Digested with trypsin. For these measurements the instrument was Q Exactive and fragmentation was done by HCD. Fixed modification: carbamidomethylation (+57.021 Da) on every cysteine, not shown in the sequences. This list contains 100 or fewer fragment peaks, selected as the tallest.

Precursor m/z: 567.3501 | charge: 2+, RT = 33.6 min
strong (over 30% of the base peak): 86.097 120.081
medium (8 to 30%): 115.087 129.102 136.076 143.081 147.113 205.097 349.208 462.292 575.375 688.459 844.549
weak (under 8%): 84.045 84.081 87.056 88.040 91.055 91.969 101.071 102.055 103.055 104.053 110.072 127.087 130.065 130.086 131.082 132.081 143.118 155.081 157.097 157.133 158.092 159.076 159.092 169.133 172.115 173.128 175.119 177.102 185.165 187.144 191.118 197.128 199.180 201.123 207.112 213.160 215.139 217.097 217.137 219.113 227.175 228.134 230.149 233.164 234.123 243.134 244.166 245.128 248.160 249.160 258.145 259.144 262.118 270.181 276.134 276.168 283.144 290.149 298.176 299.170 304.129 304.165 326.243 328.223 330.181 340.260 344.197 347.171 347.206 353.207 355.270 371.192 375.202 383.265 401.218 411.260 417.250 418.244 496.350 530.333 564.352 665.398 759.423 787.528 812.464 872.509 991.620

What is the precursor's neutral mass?
1132.686 Da, i.e. (m/z − 1.00728) × 2.

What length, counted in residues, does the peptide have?
The peptide has 11 residues.

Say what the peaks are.
ion	m/z
y1 +K	147.113
y2 +T	248.160
y3 +T	349.208
y4 +I	462.292
y5 +L	575.375
y6 +I	688.459
y7 +V	787.528
y8 +G	844.549
y9 +F	991.620
b2 +AA	143.081
b3 +F	290.149
b4 +G	347.171
y1-H2O	129.102
y1-NH3	130.086
y2-H2O	230.149
a2	115.087
int(GV)	157.097
int(FG-CO)	177.102
int(VI-CO)	185.165
int(IT-CO)	187.144
int(AF-CO)	191.118
int(IT-H2O)	197.128
int(IL-CO)	199.180
int(FG)	205.097
int(VI)	213.160
int(IT)	215.139
int(AF)	219.113
int(IL)	227.175
int(GVI)	270.181
int(AFG)	276.134
int(FGV)	304.165
int(VIL)	326.243
int(LIT)	328.223
int(ILI)	340.260
int(AFGV)	375.202
int(GVIL)	383.265
int(FGVI)	417.250
immonium K-NH3	84.081
immonium L/I	86.097
immonium F	120.081

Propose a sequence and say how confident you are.
AAFGVILITTK
Reliability: 99%
Close rivals: none in contention